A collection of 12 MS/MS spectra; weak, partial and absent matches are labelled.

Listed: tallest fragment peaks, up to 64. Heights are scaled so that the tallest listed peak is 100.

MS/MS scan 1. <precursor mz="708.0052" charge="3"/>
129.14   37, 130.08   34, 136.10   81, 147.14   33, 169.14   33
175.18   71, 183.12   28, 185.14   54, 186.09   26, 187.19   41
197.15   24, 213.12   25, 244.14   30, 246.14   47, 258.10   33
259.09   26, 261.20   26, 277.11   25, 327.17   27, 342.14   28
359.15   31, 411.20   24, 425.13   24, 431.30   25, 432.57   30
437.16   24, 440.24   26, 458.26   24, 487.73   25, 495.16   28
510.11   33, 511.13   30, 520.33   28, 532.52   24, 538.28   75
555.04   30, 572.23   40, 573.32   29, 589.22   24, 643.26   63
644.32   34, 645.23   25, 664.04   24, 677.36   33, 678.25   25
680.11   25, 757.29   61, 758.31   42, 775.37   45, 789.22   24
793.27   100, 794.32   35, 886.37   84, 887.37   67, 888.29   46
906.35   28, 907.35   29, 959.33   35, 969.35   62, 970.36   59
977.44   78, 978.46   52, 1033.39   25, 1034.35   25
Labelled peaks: no assignments
Sequence: no reliable match
Precursor neutral mass: 2120.994 Da

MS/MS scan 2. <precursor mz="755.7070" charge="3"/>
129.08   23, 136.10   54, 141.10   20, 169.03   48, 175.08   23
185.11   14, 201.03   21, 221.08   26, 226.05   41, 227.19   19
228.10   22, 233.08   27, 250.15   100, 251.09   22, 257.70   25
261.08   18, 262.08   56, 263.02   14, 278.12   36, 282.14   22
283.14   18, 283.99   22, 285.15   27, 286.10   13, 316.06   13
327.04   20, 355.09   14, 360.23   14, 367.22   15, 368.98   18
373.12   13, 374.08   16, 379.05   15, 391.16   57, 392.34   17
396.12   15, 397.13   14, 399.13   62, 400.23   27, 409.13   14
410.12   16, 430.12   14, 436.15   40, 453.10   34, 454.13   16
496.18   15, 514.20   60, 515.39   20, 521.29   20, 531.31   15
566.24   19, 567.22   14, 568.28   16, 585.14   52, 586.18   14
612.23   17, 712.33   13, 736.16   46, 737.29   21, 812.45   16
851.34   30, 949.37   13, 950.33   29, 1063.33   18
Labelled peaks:
ion	m/z
y1	175.08
y3	531.31
y14²⁺	851.34
y14³⁺	568.28
b2	201.03
b5²⁺	282.14
b7²⁺	391.16
Sequence: ISPHKFAKAAAAM(ox)VT(ph)LLY(ph)R with an M+1 precursor
Estimated confidence: uncertain, 40%
Competing matches: IS(ph)PHKFAKAAAAM(ox)VTLLY(ph)R with an M+1 precursor (outside chance, 10%); IS(ph)PHKFAKAAAAM(ox)VT(ph)LLYR with an M+1 precursor (outside chance, 5%)
Precursor neutral mass: 2264.099 Da (M+1 peak)

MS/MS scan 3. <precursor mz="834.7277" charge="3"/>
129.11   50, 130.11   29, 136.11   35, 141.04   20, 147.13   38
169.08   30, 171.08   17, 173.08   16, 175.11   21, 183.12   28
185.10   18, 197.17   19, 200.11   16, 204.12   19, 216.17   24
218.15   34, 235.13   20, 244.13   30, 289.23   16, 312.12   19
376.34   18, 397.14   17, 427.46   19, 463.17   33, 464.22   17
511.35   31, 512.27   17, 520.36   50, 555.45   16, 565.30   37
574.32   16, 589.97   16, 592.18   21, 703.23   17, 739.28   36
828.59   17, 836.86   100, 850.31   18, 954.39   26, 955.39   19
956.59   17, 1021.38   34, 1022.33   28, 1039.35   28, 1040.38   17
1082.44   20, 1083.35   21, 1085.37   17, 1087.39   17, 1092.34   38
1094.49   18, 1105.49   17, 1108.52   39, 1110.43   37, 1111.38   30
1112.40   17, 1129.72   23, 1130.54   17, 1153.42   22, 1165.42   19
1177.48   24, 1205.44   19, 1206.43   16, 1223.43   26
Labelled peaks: no assignments
Sequence: unidentified
Precursor neutral mass: 2501.161 Da

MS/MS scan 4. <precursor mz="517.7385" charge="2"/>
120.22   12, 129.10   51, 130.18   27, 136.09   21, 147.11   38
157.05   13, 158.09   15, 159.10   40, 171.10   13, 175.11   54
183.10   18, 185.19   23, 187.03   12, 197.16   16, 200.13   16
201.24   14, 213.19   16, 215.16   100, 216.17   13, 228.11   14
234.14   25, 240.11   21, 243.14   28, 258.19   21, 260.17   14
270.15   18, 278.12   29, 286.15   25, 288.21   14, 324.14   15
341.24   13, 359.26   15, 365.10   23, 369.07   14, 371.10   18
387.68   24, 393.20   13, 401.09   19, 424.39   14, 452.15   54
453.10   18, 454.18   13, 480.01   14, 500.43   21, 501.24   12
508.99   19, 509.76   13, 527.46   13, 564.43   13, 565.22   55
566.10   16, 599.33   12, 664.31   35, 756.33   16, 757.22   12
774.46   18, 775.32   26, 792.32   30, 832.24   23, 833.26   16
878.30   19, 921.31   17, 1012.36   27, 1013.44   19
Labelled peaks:
ion	m/z
y1	147.11
y5²⁺	324.14
y7²⁺	452.15
y1-H2O	129.10
b3-NH3	371.10
b2-NH3 or y2-NH3	243.14
b2 or y2	260.17
y6 or b6	775.32
precursor-H2O²⁺	508.99
imm. Y	136.09
Sequence: MKQS(ph)YGLK
Estimated confidence: uncertain, 40%
Competing matches: MKQSY(ph)GLK (uncertain, 40%); RAIES(ph)HNK (outside chance, 10%)
Precursor neutral mass: 1033.462 Da

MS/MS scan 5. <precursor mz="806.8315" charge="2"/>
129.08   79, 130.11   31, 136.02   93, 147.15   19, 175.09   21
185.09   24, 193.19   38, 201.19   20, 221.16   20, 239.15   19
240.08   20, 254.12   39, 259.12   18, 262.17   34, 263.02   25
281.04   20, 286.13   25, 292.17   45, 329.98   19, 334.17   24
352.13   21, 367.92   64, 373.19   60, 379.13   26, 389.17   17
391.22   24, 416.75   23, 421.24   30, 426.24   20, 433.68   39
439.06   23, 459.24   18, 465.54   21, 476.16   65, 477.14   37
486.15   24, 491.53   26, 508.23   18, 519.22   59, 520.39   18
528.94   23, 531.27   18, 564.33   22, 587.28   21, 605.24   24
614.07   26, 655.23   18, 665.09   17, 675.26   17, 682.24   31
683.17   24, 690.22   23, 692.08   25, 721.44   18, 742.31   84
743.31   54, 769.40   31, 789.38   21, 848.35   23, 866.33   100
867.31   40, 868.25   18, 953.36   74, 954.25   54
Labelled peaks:
ion	m/z
y1	147.15
b2	373.19
b3	486.15
b4	614.07
b5	742.31
b7	953.36
y1-H2O	129.08
y2-NH3	259.12
y3-H2O	439.06
b7 iso1	954.25
Sequence: EY(ph)IKQNPMAT(ph)EK with an M+1 precursor
Estimated confidence: probable, 90%
Calculated mass: 1610.6453 Da | Precursor neutral mass: 1611.648 Da (M+1 peak)

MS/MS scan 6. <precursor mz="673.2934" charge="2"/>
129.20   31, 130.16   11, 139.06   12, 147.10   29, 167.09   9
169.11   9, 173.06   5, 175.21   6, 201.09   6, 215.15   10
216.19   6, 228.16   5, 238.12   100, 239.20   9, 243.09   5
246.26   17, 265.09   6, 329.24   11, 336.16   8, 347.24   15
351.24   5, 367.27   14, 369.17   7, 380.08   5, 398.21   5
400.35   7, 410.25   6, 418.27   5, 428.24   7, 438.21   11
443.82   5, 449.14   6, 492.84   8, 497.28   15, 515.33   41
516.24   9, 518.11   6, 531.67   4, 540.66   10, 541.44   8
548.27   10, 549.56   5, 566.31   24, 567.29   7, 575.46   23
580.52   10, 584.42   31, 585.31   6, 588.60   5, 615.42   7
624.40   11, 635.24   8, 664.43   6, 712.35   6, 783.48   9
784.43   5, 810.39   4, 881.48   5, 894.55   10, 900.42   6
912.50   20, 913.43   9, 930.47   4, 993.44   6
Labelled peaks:
ion	m/z
y1	147.10
y2	246.26
y3	347.24
y4	418.27
y5	515.33
y7	810.39
y8	881.48
b2	265.09
b3	336.16
y1-H2O	129.20
y2-H2O	228.16
y3-H2O	329.24
y4-H2O	400.35
y6-H3PO4	584.42
y7-H3PO4	712.35
y8-H3PO4	783.48
y9-H3PO4	912.50
y9-NH3	993.44
b2-H3PO4	167.09
b3-H3PO4	238.12
b5-H3PO4	438.21
b5-H2O	518.11
b6-H3PO4	566.31
a8	900.42
b4-H3PO4 or b7-H3PO4²⁺	367.27
precursor-H3PO4²⁺	624.40
y5 iso1	516.24
b6-H3PO4 iso1	567.29
y6-H3PO4 iso1	585.31
y8-H3PO4 iso1	784.43
y9-H3PO4 iso1	913.43
Sequence: S(ph)PAEAKS(ph)PATVK
Estimated confidence: secure, 99%
Calculated mass: 1344.5728 Da | Precursor neutral mass: 1344.572 Da

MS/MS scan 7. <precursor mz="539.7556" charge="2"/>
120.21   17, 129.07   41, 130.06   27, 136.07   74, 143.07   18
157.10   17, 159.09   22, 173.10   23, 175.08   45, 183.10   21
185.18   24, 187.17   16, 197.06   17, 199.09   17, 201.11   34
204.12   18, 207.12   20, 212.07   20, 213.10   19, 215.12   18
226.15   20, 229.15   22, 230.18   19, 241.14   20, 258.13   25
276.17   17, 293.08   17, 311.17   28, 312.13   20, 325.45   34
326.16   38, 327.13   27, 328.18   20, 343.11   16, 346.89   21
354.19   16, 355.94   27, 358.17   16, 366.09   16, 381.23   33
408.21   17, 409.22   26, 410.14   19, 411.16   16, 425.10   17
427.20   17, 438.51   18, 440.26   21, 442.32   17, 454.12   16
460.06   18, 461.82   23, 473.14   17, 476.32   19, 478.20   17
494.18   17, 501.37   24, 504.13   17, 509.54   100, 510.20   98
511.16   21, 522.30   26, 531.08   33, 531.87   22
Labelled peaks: no assignments
Sequence: not identified
Precursor neutral mass: 1077.497 Da

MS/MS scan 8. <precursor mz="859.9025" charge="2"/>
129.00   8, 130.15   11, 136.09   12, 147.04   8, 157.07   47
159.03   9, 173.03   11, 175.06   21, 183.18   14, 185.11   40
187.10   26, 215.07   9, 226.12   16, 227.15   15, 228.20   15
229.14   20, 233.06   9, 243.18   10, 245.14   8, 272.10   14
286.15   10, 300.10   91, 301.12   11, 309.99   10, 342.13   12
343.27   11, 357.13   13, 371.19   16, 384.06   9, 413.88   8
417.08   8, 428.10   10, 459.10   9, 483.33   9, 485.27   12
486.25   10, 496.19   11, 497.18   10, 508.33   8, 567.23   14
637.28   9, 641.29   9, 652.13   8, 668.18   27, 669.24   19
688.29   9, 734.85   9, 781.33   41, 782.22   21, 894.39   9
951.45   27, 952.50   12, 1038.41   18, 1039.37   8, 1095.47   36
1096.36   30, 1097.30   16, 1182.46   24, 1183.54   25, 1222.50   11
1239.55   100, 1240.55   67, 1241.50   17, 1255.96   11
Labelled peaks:
ion	m/z
y1	175.06
y4	496.19
y5	567.23
y6	668.18
y7	781.33
y8	894.39
y9	951.45
y10	1038.41
y11	1095.47
b2	185.11
b3	300.10
b13	1222.50
a3	272.10
a4	371.19
a7	652.13
a2 or y1-H2O	157.07
y7 iso1	782.22
y10 iso1	1039.37
y11 iso1	1096.36
Sequence: ALDVGS(ph)GSGILTACFAR with an M+1 precursor
Estimated confidence: secure, 98%
Calculated mass: 1716.7906 Da | Precursor neutral mass: 1717.790 Da (M+1 peak)

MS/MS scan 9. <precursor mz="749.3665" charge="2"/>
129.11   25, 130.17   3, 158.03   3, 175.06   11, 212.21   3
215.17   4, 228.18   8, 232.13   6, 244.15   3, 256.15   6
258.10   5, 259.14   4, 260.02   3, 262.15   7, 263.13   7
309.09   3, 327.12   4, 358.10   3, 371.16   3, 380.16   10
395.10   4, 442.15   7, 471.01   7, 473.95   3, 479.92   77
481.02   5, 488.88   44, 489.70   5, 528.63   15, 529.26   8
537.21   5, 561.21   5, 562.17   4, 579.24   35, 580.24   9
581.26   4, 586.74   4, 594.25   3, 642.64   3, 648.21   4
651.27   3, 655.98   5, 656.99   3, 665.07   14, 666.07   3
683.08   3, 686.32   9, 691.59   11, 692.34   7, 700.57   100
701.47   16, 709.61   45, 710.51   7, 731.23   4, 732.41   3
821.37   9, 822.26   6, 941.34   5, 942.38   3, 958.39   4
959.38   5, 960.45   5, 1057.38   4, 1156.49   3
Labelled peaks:
ion	m/z
y1	175.06
y2	232.13
y3	395.10
y5	579.24
y9²⁺	528.63
b2	228.18
b3	327.12
b4	442.15
y1-NH3	158.03
y2-NH3	215.17
y5-H2O	561.21
y6-H3PO4	648.21
y9-H3PO4	958.39
y9-H3PO4²⁺	479.92
b3-H2O	309.09
b8-H3PO4	821.37
precursor-H3PO4²⁺	700.57
y5 iso1	580.24
b8-H3PO4 iso1	822.26
Sequence: VKVDGPRS(ph)PSYGR
Estimated confidence: secure, 98%
Calculated mass: 1496.7137 Da | Precursor neutral mass: 1496.718 Da

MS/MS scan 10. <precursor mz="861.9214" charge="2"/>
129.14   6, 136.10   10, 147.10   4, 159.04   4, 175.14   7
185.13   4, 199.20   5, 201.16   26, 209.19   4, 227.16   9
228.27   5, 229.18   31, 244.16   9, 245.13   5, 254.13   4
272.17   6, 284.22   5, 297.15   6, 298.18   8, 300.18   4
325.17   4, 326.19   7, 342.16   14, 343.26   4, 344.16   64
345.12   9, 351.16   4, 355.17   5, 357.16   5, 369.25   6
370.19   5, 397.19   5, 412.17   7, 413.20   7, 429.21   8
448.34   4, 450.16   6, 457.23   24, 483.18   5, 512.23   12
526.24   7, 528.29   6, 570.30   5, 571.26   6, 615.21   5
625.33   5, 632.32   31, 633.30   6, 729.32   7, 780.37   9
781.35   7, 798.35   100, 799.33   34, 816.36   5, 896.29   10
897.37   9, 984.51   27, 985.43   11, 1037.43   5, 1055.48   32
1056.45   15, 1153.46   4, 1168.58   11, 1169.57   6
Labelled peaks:
ion	m/z
y1	175.14
y4	448.34
y6	632.32
y8	896.29
y11	1153.46
b2	229.18
b3	344.16
b4	457.23
b5	570.30
y2-H2O	244.16
y8-H3PO4	798.35
y10-H3PO4	984.51
y11-H3PO4	1055.48
y11-H3PO4²⁺	528.29
y12-H3PO4	1168.58
b3-H2O	326.19
a2	201.16
a4	429.21
y6 iso1	633.30
y10-H3PO4 iso1	985.43
y11-H3PO4 iso1	1056.45
y12-H3PO4 iso1	1169.57
Sequence: DLDLLASVPS(ph)PSSVSR
Estimated confidence: favoured, 65%
Competing matches: DLDLLASVPSPSSVS(ph)R (outside chance, 30%)
Precursor neutral mass: 1721.828 Da

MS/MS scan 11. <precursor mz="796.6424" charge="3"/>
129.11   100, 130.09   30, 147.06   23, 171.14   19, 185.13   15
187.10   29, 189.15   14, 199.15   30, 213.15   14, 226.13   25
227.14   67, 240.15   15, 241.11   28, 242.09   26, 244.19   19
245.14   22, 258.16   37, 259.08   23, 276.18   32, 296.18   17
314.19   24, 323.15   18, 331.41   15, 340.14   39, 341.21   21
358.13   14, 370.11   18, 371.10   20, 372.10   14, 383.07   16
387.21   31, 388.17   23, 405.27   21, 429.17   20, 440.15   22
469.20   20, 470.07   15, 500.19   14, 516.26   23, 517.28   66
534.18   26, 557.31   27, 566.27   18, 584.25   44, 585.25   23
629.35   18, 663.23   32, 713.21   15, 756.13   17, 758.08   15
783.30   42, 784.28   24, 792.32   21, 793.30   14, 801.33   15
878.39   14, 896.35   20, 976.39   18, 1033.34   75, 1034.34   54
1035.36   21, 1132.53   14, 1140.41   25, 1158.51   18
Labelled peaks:
ion	m/z
y1	147.06
y2	276.18
y3	405.27
y4	534.18
y5	663.23
y6	792.32
y9²⁺	566.27
b7	801.33
b10	1158.51
b11²⁺	629.35
y1-H2O	129.11
y4-H2O	516.26
y8-H3PO4	976.39
y9-H3PO4	1033.34
b4-H2O	429.17
b7-H2O	783.30
b8-H2O	896.35
b10-H2O	1140.41
a2	189.15
y9-H3PO4²⁺ or y4-NH3	517.28
y9-H3PO4 iso1	1034.34
Sequence: ESDDKPEIEDVGS(ph)DEEEEEK
Estimated confidence: secure, 99%
Calculated mass: 2386.9061 Da | Precursor neutral mass: 2386.905 Da

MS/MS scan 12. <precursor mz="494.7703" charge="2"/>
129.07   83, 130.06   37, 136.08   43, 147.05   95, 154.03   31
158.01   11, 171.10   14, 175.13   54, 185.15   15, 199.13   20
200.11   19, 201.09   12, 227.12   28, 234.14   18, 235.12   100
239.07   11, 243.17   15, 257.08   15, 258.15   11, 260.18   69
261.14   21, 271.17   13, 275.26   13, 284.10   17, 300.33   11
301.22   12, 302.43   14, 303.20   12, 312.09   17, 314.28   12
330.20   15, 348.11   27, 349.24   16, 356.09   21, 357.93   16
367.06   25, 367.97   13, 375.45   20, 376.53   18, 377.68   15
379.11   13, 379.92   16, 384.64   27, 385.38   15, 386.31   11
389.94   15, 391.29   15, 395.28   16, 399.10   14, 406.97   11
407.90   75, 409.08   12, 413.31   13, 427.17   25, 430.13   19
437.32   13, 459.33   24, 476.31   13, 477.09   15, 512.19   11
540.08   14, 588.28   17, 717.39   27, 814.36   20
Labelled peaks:
ion	m/z
y2	275.26
y4	459.33
y5	588.28
y6	717.39
y7	814.36
y7²⁺	407.90
b2	175.13
y1-H2O	129.07
b5-H2O	512.19
y1 or a2	147.05
Sequence: SSPEEALKK
Estimated confidence: probable, 90%
Calculated mass: 987.5237 Da | Precursor neutral mass: 987.526 Da

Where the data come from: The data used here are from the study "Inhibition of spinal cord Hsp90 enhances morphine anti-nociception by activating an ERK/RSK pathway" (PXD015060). Taxon: Mus musculus. Spectra were acquired on Orbitrap Fusion Lumos. Fragment m/z values are accurate only to about 0.5.